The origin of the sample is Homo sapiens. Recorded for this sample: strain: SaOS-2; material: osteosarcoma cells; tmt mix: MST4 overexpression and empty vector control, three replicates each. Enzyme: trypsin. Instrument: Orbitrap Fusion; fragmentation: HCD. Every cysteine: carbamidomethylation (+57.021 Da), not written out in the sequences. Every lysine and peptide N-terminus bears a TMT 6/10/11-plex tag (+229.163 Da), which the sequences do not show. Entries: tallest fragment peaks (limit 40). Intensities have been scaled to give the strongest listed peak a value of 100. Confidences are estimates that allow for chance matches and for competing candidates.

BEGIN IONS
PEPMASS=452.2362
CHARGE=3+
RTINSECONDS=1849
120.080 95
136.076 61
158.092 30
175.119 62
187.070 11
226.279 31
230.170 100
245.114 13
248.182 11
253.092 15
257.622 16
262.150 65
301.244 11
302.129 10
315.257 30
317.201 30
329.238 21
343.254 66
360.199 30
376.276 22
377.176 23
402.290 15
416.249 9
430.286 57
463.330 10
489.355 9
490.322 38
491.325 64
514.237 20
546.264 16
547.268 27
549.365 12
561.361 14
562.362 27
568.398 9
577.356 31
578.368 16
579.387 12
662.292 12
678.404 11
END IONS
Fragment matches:
m/z 175.119: y1+
m/z 262.150: y2+
m/z 377.176: y3+
m/z 514.237: y4+
m/z 257.622: y4++
m/z 317.201: b1+
m/z 430.286: b2+
m/z 577.356: b3+
m/z 678.404: b4+
m/z 158.092: y1-NH3+
m/z 402.290: a2+
m/z 253.092: int. HD
m/z 120.080: imm F
m/z 136.076: imm Y
m/z 230.170: whole tag
Candidates, best first:
  SLFTYHDSR - 0.99
Modifications: only the fixed ones; Monoisotopic mass: 1353.6880 Da; Share of listed intensity explained: 54%; Cleavages seen: 8 of 8; Taxon: Homo sapiens; Measured neutral mass: 1353.687 Da; Residues whose order the peaks leave open: none